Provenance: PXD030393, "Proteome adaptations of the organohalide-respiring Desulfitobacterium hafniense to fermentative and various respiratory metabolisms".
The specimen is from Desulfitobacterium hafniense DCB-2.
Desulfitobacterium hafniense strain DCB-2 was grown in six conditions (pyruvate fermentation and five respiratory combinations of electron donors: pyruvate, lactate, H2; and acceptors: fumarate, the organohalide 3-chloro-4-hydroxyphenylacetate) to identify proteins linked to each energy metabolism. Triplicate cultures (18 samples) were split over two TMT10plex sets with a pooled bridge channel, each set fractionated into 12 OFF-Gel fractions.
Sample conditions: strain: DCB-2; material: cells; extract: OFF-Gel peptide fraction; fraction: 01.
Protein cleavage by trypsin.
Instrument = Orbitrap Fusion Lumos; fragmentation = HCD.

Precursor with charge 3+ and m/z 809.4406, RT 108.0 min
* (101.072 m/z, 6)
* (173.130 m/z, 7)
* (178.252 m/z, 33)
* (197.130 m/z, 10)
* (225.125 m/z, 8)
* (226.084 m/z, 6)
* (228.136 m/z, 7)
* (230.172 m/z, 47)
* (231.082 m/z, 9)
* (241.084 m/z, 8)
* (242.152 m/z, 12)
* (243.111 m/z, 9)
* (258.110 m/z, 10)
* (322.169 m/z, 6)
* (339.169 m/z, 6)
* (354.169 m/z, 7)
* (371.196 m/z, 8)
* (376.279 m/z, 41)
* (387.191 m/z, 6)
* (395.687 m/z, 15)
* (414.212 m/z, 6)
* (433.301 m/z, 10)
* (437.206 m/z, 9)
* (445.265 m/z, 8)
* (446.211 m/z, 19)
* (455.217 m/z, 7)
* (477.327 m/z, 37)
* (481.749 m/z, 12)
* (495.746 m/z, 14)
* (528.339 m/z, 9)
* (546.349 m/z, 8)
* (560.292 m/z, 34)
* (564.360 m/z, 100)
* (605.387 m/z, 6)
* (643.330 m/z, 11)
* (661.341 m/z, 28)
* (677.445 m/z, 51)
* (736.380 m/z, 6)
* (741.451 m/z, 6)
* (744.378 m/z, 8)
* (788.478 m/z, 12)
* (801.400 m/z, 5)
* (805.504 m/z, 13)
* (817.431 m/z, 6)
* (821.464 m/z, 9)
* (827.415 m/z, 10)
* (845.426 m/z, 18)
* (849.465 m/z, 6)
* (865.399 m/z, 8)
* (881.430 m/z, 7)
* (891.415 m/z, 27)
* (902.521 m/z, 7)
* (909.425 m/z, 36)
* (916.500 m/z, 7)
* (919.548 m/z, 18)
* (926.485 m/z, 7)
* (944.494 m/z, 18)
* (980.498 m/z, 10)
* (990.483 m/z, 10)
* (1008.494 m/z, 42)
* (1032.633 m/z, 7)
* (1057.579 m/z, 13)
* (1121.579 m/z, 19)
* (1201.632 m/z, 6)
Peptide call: (tmt)-SQDTM(diox)TVLQELNQLSTK(tmt)
How sure: strong, 90%
PTMs: a TMT 6/10/11-plex tag on the N-terminus, dioxidation on M5 and a TMT 6/10/11-plex tag on K17 | Chemical formula: C96[13C]8H178N24[15N]2O37S | Calculated mass: 2425.2776 Da | Share of listed intensity explained: 45% | Source protein: Methyl-accepting chemotaxis sensory transducer with Cache sensor (Dhaf_3311, B8G2H9)
Explained peaks: 564.36: y3; 677.45: y4; 230.17: tag ion; 376.28: y1; 477.33: y2; 560.29: b3; 661.34: b4; 919.55: y6; 805.50: y5; 788.48: y5-NH3; 643.33: b4-H2O; 445.27: b2; 546.35: y3-H2O; 371.20: LQE internal; 1032.63: y7; 902.52: y6-NH3; 101.07: Imm-Q